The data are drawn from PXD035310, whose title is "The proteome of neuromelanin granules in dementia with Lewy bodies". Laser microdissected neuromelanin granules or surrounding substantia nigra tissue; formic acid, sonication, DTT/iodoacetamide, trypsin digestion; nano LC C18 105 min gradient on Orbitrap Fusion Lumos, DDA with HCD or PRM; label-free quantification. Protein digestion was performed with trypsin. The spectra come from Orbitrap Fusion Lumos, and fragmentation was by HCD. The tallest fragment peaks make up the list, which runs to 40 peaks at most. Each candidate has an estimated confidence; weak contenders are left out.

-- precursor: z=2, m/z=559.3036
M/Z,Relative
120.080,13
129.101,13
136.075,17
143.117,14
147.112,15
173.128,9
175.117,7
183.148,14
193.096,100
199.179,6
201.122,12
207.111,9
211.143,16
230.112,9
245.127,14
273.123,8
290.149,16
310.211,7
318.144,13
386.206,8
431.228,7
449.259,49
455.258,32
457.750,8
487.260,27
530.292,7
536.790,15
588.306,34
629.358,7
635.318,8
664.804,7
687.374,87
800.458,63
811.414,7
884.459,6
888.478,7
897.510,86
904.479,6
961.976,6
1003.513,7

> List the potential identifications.
[Carbamidomethyl]-YPIVTPSQR
How sure: 0.85
Could also be: none of these [0.15]

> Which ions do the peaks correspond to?
136.075 [imm. Y], 173.128 [VT-CO internal], 175.117 [y1], 183.148 [PI-CO internal], 193.096 [a1], 201.122 [VT internal], 211.143 [PI internal], 290.149 [a2], 310.211 [PIV internal], 318.144 [b2], 431.228 [b3], 449.259 [y8(2+)], 487.260 [y4], 530.292 [b4], 588.306 [y5], 687.374 [y6], 800.458 [y7], 897.510 [y8]

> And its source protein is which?
Brevican core protein (BCAN, Q96GW7), residues 313 to 321.